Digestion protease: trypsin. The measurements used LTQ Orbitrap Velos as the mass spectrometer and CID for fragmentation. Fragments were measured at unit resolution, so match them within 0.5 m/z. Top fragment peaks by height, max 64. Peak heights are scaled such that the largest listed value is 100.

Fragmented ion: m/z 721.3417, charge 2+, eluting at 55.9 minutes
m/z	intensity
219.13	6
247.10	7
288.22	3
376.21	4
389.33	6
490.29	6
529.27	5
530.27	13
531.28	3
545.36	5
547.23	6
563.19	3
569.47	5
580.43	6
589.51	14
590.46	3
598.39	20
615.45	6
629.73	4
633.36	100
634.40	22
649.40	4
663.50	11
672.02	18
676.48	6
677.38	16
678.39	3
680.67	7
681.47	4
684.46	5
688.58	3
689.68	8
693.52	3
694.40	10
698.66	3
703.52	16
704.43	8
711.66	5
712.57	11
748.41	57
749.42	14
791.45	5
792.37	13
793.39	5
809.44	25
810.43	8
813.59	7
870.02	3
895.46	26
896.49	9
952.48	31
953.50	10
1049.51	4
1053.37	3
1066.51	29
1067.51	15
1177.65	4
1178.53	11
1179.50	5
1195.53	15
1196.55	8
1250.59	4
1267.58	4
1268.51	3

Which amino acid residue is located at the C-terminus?
Arginine (R)

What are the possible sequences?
{"VFENGFDPM(ox)TLR": "99%"}

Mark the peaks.
288.22 → y2
389.33 → y3
633.36 → y5
748.41 → y6
895.46 → y7
952.48 → y8
1066.51 → y9
1195.53 → y10
598.39 → y10^2
672.02 → y11^2
247.10 → b2
376.21 → b3
490.29 → b4
547.23 → b5
694.40 → b6
809.44 → b7
1053.37 → b9
1267.58 → b11
1049.51 → y9-NH3
1177.65 → y10-H2O
1178.53 → y10-NH3
589.51 → y10-H2O^2
529.27 → b5-H2O
530.27 → b5-NH3
676.48 → b6-H2O
677.38 → b6-NH3
791.45 → b7-H2O
792.37 → b7-NH3
1250.59 → b11-NH3
219.13 → a2
712.57 → precursor-H2O^2
531.28 → b5-NH3+i
634.40 → y5+i
678.39 → b6-NH3+i
749.42 → y6+i
793.39 → b7-NH3+i
810.43 → b7+i
896.49 → y7+i
953.50 → y8+i
1067.51 → y9+i
1179.50 → y10-NH3+i
1196.55 → y10+i
1268.51 → b11+i

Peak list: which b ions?
b2, b3, b4, b5, b6, b7, b9 and b11.

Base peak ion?
The ion observed at m/z 633.36 is y5. It represents the last 5 residues (PMTLR), charge 1+.

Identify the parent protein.
Elastase, neutrophil expressed (ELANE, A0A8D1C199), residues 104 to 115.

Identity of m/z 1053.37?
m/z: 1053.37 | Ion: b9 | Description: the first 9 residues (VFENGFDPM), charge 1+